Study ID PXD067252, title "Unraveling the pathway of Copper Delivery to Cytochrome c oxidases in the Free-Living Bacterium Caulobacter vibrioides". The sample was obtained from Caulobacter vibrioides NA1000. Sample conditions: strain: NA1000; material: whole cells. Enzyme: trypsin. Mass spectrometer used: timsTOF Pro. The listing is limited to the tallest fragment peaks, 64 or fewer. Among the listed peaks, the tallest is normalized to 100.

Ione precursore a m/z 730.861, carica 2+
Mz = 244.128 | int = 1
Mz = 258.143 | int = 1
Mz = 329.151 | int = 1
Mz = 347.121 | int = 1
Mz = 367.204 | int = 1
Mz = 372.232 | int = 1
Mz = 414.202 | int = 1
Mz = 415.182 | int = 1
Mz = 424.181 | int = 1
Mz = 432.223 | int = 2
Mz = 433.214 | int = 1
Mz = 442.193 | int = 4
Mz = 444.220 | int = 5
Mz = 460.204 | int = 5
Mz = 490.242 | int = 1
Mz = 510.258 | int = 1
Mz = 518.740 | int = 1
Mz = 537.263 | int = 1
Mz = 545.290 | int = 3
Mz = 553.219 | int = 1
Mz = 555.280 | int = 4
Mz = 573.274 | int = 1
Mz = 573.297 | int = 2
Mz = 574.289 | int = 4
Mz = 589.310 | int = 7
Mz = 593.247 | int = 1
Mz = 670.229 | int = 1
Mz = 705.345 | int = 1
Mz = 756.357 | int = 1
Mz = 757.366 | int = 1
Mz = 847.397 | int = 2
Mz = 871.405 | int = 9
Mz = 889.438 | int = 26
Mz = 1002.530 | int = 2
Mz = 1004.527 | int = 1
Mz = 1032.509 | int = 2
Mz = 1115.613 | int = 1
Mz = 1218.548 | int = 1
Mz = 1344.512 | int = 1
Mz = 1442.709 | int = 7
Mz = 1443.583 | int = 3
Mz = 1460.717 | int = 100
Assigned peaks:
mz,ion
444.220,b4
490.242,y4
589.310,y5
1460.717,prec
Ranking:
1) TRADAELDVPMSR (confidence 90%)
Modified residues: none
Protein: Hypoxia transcriptional regulator FixK (fixK, A0A0H3C6K6)
Species: Caulobacter vibrioides
Measured neutral mass: 1459.707 Da
Further peaks fit a co-eluting peptide: SDGSLIPSSSVGNNK, charge 2, m/z 731.36; its peaks: b4 347.121, y4 432.223, b5 460.204, y9 889.438, y11 1115.613